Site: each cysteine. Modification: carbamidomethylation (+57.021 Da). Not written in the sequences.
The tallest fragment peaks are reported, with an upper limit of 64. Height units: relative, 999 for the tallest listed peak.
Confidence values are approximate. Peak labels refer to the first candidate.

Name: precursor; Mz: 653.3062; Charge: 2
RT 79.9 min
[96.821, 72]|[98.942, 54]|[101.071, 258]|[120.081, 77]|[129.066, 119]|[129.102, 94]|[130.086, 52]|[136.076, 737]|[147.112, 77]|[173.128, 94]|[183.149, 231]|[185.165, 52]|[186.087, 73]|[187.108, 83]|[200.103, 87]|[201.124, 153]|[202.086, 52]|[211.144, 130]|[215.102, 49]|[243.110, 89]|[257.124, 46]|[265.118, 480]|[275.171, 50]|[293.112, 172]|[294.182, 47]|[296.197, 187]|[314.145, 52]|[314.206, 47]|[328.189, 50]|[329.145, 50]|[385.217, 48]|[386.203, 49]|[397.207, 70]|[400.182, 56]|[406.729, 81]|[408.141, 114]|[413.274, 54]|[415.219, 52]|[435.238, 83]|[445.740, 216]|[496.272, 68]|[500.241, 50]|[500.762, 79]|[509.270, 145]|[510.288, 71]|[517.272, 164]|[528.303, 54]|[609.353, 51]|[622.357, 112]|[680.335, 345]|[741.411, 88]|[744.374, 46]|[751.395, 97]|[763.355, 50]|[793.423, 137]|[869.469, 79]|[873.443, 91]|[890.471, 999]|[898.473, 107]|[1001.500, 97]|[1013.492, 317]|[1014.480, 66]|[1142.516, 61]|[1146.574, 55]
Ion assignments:
m/z 147.112: y1 +K
m/z 294.182: y2 +F
m/z 509.270: y5 +GGT
m/z 622.357: y6 +L
m/z 751.395: y7 +E
m/z 898.473: y8 +F
m/z 1013.492: y9 +D
m/z 1142.516: y10 +E
m/z 293.112: b2 +YE
m/z 408.141: b3 +D
m/z 129.102: y1-18
m/z 130.086: y1-17
m/z 265.118: a2
m/z 120.081: F immonium
m/z 136.076: Y immonium
Peptide call: YEDFELGGTFK
Confidence: firm
Chemical formula: C61H84N12O20
Precursor mass error: +4.1 ppm
Backbone bonds with an ion: 8 of 10
Source protein: Protease 7 (ompT, P58603)
Residues: 209-219
Likely also present: LSIVDVNAGAQPLYNQQK, charge 3, m/z 653.35; its peaks: b2 201.124, y2 275.171, b3 314.206, b4 413.274, y4 517.272, b5 528.303, y5 680.335, b7 741.411, y6 793.423, b9 869.469, y7 890.471

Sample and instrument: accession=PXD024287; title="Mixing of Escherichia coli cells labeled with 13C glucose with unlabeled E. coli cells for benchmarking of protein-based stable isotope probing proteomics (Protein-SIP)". Sampled organism(s): Escherichia coli. Digestion enzyme: trypsin. The fragmentation method was HCD, and the measurements were made on Q Exactive Plus.